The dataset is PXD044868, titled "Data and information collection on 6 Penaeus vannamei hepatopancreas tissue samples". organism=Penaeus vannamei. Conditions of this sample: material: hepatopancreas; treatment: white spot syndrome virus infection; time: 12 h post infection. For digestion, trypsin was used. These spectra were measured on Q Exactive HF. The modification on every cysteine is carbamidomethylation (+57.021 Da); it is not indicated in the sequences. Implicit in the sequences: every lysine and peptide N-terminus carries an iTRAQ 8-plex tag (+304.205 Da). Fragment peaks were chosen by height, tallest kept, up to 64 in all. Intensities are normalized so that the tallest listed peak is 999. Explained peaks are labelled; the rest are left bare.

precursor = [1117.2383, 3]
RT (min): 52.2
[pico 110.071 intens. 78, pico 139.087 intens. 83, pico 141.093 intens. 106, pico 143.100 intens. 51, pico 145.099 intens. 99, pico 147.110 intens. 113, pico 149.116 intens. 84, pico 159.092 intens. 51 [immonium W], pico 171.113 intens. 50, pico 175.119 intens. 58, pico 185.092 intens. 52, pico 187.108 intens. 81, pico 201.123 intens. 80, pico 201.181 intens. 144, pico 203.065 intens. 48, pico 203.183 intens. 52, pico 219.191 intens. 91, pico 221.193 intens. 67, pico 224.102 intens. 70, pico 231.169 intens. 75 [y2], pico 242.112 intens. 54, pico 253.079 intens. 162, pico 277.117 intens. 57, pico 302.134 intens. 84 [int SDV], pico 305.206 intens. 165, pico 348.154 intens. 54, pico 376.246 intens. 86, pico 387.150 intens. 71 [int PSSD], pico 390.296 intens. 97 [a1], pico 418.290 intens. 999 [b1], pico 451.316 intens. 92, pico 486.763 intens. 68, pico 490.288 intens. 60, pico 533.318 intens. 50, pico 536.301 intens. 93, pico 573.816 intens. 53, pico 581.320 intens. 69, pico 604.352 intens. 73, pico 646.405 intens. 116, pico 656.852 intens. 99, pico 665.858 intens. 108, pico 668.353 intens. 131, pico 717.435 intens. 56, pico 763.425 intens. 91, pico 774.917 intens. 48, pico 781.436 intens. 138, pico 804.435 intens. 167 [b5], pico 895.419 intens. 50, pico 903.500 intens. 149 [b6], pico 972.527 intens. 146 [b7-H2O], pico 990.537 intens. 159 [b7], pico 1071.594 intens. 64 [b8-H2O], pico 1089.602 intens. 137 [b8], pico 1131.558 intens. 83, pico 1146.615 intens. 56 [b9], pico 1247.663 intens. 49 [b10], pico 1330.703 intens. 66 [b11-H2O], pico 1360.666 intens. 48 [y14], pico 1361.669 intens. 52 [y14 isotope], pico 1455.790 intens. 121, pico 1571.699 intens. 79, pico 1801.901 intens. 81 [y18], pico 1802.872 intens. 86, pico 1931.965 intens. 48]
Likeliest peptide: LPSSDVSVGTTVTPTGWGRPSDSASGISDVL [strong, 90%]
Mods: only the fixed ones
Calculated mass: 3348.6992 Da
Precursor mass error: -1.8 ppm
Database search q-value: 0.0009
Measured neutral mass: 3348.693 Da